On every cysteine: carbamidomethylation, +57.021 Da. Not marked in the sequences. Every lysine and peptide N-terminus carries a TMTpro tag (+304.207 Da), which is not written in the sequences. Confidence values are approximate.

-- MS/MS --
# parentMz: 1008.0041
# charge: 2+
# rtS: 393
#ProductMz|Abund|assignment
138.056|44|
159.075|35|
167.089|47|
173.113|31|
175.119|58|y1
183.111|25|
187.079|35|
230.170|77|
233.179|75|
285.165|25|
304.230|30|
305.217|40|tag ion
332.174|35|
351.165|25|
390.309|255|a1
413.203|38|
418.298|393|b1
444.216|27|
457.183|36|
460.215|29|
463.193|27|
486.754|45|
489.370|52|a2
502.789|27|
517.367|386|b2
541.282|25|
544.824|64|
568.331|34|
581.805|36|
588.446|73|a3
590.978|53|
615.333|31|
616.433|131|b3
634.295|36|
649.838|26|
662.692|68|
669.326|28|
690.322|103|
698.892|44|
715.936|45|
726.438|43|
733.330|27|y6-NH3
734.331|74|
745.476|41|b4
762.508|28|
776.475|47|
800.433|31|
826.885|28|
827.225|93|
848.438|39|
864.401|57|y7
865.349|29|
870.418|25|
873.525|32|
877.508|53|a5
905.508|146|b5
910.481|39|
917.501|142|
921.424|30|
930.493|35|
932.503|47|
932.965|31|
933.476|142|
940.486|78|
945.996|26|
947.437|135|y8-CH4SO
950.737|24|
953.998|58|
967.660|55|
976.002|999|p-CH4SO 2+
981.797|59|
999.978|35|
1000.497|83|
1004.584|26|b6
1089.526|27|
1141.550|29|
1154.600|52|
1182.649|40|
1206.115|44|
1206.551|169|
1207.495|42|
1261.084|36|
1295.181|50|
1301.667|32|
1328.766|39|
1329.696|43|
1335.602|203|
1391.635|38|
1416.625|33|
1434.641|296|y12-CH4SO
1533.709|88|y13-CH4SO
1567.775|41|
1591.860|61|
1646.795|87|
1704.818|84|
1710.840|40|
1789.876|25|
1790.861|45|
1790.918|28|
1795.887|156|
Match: LVVECVM[+15.9949]NNVTCTR
Assignment confidence: secure, 99%
PTMs: oxidation on M7
Calculated mass: 2013.9970 Da
Protein: Fatty acid-binding protein 5 (FABP5, Q01469)
Location: 116-129
Taxon: Homo sapiens
Residues whose order the peaks leave open: N8-T13

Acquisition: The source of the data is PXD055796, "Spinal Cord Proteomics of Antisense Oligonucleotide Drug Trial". The sample was obtained from Homo sapiens. The sample: run type: fraction series; material: spinal cord tissue; extract: high-pH reversed-phase peptide fraction; fraction: 87. Protease used: trypsin. For these measurements the instrument was Orbitrap Astral and fragmentation was done by HCD.